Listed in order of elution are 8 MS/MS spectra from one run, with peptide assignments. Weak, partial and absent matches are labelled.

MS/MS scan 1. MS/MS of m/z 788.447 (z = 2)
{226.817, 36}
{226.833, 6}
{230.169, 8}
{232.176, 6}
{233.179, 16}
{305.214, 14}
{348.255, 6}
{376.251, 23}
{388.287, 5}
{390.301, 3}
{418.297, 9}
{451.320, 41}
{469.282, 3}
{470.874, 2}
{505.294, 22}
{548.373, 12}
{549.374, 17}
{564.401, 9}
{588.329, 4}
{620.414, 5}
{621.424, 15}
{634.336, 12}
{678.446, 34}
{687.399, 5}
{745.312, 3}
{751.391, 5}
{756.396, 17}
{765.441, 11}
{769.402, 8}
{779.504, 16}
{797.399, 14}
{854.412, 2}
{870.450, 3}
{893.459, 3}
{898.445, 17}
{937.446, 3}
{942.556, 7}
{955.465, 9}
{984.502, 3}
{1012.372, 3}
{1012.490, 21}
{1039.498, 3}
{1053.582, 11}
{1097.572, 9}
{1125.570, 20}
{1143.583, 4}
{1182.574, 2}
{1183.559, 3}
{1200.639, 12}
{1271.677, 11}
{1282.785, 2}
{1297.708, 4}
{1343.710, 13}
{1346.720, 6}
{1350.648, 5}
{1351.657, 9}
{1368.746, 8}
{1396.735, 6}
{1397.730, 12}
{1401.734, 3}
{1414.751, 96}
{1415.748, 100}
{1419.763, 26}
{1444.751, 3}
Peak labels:
ion	m/z
y1	451.32
y2	564.40
y3	621.42
y4	678.45
y6	942.56
y8	1200.64
b1	376.25
b2	505.29
b3	634.34
b4	797.40
b5	898.45
b6	955.47
b7	1012.49
b8	1125.57
y7-H2O	1053.58
a1	348.26
a4	769.40
a5	870.45
a8	1097.57
tag ion	305.21
Hits:
#1 (tmtpro)-AET(fo)YTGGLK(tmtpro) | 0.90

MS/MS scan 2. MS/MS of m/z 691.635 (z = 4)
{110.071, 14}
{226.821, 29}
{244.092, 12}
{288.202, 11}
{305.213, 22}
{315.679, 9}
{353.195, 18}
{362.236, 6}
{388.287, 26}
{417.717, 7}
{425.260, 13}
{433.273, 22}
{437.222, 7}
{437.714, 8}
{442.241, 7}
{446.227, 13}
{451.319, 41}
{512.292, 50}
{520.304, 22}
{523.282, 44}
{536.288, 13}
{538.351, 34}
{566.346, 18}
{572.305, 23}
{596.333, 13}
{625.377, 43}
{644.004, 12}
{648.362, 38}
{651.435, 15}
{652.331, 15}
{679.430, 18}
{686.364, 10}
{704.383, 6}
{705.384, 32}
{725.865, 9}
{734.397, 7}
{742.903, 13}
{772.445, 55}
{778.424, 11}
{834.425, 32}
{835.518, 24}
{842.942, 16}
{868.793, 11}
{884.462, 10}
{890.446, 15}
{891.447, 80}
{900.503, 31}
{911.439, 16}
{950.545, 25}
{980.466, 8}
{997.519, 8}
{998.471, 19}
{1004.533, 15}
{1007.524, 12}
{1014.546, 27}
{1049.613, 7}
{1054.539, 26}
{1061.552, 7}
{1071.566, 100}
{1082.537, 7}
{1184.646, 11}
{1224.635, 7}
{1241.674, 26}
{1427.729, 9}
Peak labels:
ion	m/z
y1	451.32
y2	566.35
y3	679.43
y5	835.52
y6	950.55
y7	1049.61
b3	596.33
b6	911.44
b7	998.47
b9³⁺	523.28
b10³⁺	572.31
b7-H2O	980.47
immonium H	110.07
tag ion	305.21
Hits:
#1 (tmtpro)-SFGAEDSHK(tmtpro)FVN(deam)GVLDK(tmtpro) | 0.99

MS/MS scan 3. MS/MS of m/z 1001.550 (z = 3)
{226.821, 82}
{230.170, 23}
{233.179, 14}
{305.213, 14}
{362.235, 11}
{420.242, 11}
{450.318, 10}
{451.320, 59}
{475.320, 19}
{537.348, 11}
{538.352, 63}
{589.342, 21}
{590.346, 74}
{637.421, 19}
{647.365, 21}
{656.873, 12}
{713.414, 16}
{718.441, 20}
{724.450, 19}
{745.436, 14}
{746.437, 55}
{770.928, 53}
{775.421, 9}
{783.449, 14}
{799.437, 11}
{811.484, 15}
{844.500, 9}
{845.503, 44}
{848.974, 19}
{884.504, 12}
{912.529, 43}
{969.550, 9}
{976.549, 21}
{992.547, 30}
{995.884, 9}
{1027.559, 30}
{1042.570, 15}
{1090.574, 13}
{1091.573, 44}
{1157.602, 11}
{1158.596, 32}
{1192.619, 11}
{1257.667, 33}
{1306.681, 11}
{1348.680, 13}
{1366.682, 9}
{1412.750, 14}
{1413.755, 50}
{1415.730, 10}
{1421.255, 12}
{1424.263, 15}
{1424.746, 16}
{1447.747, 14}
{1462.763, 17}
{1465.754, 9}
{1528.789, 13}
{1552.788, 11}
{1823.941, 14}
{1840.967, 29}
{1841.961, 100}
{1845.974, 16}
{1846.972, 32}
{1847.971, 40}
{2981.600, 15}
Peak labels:
ion	m/z
y1	451.32
y2	538.35
y5	783.45
y6	884.50
y8	1042.57
y10	1306.68
y12	1462.76
b1	420.24
b6²⁺	656.87
b7²⁺	713.41
b8²⁺	770.93
b9²⁺	799.44
b10²⁺	848.97
tag ion	305.21
Hits:
#1 (tmtpro)-DLDK(tmtpro)MTLN(deam)GVTYSATGSTSK(tmtpro) | 0.90

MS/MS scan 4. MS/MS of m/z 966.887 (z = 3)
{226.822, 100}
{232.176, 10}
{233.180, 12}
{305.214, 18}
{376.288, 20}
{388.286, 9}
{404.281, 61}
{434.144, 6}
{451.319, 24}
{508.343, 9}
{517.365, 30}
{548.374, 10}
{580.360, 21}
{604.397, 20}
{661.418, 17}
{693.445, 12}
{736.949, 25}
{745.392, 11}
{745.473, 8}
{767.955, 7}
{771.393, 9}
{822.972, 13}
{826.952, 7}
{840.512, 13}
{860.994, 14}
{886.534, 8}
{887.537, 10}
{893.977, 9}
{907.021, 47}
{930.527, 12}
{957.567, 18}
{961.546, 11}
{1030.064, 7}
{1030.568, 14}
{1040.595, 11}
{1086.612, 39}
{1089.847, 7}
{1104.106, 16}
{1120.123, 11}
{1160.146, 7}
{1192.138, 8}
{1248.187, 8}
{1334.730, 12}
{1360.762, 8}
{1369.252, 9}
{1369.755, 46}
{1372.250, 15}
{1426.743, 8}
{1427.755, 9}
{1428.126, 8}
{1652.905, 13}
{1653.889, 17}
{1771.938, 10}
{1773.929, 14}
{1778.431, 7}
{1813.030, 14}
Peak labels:
ion	m/z
y1	451.32
y2	580.36
y3	693.45
y4	840.51
y6	1040.60
y7²⁺	736.95
y9²⁺	822.97
y11	1813.03
y11²⁺	907.02
y18²⁺	1248.19
b1	404.28
b2	517.37
b3	604.40
b4	661.42
b6	886.53
b7	957.57
b8	1086.61
b12	1426.74
b15²⁺	1030.06
b17²⁺	1160.15
a1	376.29
tag ion	305.21
b15²⁺ isotope	1030.57
b12 isotope	1427.76
Hits:
#1 (tmtpro)-VLSGPQAQ(deam)PAGDK(tmtpro)AEFIEK(tmtpro) | 0.99

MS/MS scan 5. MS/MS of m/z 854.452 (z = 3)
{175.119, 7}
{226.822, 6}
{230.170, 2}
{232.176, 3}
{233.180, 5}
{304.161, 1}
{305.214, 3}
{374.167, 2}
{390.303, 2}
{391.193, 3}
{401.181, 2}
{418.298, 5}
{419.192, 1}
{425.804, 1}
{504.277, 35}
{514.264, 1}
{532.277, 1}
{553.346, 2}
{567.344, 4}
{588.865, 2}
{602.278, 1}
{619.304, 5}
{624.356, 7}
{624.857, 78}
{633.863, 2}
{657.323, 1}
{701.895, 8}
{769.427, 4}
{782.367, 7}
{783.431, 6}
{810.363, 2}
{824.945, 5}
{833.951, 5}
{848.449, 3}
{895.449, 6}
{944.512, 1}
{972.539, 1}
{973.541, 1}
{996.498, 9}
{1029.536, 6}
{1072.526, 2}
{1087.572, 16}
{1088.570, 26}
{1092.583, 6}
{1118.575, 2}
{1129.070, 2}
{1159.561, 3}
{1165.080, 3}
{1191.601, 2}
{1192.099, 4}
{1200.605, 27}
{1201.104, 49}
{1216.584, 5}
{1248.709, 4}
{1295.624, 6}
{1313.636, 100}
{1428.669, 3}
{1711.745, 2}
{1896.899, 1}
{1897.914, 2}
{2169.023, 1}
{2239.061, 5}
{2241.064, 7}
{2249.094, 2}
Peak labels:
ion	m/z
y1	175.12
y2	304.16
y3	391.19
y4	504.28
y5	619.30
y6	782.37
y7	895.45
y8	996.50
y9	1159.56
y10	1216.58
y11	1313.64
y11²⁺	657.32
y12	1428.67
y15	1711.75
y16²⁺	1072.53
b1	418.30
b2²⁺	425.80
b5²⁺	567.34
b6	1248.71
b6²⁺	624.86
b8²⁺	701.90
b9²⁺	783.43
b10²⁺	833.95
b13²⁺	1029.54
y3-NH3	374.17
y5-NH3	602.28
y11-H2O	1295.62
b10-H2O²⁺	824.95
a1	390.30
prec-H2O³⁺	848.45
internal PGYT	419.19
internal PGYTL	532.28
tag ion	305.21
Hits:
#1 (tmtpro)-LK(tmtpro)D(-h2o)GEDPGYTLYDLSER | 0.60
#2 (tmtpro)-LK(tmtpro)DGE(-h2o)DPGYTLYDLSER | 0.25
Same sequence; the site is what is uncertain.

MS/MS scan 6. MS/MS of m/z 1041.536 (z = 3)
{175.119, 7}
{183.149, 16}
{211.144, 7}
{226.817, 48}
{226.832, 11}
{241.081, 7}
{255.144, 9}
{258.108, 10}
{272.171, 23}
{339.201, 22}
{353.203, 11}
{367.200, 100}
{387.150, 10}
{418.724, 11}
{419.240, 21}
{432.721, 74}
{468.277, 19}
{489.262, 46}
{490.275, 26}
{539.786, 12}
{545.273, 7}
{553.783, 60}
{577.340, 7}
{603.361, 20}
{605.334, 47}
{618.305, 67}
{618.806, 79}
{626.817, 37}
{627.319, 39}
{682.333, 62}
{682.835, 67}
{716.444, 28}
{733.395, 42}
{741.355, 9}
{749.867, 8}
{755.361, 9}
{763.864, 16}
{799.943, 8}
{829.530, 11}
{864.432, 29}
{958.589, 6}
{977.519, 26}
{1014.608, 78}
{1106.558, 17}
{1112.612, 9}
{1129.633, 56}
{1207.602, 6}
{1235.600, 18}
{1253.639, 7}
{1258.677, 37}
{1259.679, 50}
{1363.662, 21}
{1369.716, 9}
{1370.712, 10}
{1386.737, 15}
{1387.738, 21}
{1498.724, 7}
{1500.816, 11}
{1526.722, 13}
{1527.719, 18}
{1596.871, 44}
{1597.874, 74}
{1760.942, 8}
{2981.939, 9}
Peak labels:
ion	m/z
y1	175.12
y2	272.17
y3	419.24
y4	490.28
y5	603.36
y6	716.44
y7	829.53
y9	1014.61
y10	1129.63
y11	1258.68
y12	1386.74
y14	1596.87
b1	468.28
b2	605.33
b3	733.40
b3²⁺	367.20
b4	864.43
b4²⁺	432.72
b5	977.52
b5²⁺	489.26
b6	1106.56
b6²⁺	553.78
b7	1235.60
b7²⁺	618.31
b8	1363.66
b8²⁺	682.33
b9	1526.72
b9²⁺	763.86
y2-NH3	255.14
y10-NH3	1112.61
y12-NH3	1369.72
b6-NH3²⁺	545.27
a2	577.34
a7	1207.60
a9	1498.72
internal PL-CO	183.15
internal PL	211.14
internal EQ	258.11
internal PLQ	339.20
internal EEQ	387.15
b7²⁺ isotope	618.81
b8²⁺ isotope	682.84
y11 isotope	1259.68
y12-NH3 isotope	1370.71
y12 isotope	1387.74
b9 isotope	1527.72
y14 isotope	1597.87
Hits:
#1 (tmtpro)-YHQMLEEQYPLQEN(deam)GQILLAFPR | 0.99

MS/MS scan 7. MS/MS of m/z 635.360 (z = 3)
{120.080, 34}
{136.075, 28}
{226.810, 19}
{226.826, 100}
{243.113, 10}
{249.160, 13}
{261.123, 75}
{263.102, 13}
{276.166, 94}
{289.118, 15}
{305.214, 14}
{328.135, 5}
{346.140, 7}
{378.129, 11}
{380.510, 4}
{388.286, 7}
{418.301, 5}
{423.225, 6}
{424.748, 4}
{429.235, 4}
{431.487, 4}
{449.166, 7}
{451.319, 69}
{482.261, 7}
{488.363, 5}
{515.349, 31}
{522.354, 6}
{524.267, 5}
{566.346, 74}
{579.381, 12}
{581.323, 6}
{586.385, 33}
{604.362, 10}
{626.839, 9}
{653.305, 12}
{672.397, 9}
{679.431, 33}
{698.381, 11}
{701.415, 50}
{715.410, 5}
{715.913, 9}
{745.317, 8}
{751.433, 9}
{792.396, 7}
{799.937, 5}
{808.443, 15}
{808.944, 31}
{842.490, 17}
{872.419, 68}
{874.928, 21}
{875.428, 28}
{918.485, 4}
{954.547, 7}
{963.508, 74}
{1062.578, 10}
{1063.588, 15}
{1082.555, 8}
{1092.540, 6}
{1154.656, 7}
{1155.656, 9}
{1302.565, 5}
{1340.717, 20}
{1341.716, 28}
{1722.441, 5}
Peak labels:
ion	m/z
y1	451.32
y2	566.35
y3	679.43
y4	842.49
b2	515.35
b3	586.39
b4	701.42
b6	963.51
b7	1062.58
internal DFD	378.13
internal ADFD	449.17
immonium F	120.08
immonium Y	136.08
tag ion	305.21
Hits:
#1 (tmtpro)-PIADFDVYIDK(tmtpro) | 0.99

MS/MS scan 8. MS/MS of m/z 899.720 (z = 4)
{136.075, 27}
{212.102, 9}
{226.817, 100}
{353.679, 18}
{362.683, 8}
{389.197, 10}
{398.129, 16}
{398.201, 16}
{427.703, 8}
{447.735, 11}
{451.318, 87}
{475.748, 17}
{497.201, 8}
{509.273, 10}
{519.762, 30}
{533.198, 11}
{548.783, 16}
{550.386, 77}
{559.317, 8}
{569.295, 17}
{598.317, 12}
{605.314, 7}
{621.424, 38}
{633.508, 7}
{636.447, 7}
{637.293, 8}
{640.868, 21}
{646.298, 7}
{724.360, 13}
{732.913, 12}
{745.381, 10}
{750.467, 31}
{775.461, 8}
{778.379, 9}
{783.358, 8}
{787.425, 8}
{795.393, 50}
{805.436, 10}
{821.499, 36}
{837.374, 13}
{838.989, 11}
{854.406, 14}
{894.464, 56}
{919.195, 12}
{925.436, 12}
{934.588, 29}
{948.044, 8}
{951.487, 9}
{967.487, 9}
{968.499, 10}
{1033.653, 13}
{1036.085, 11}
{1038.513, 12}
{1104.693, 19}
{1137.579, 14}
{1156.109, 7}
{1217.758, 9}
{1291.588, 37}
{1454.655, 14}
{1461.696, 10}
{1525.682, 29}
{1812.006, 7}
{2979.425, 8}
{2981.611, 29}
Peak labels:
ion	m/z
y1	451.32
y2	550.39
y3	621.42
y4	750.47
y5	821.50
y6	934.59
y7	1033.65
y8	1104.69
y18²⁺	1036.09
b2	509.27
b4	724.36
b5	795.39
b6	894.46
b7	951.49
b11	1291.59
b12	1454.66
b13	1525.68
b3-CH4SO	559.32
b13-CH4SO	1461.70
internal PN	212.10
immonium Y	136.08
Hits:
#1 (tmtpro)-GM(ox)NTAVGD(-h2o)EGGYAPNLGSNAEALAVIAEAVK(tmtpro) | 0.55
#2 (tmtpro)-GM(ox)NTAVGDE(-h2o)GGYAPNLGSNAEALAVIAEAVK(tmtpro) | 0.30
Same sequence; the site is what is uncertain.

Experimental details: Protease used: trypsin. Instrument used: Orbitrap Fusion Lumos.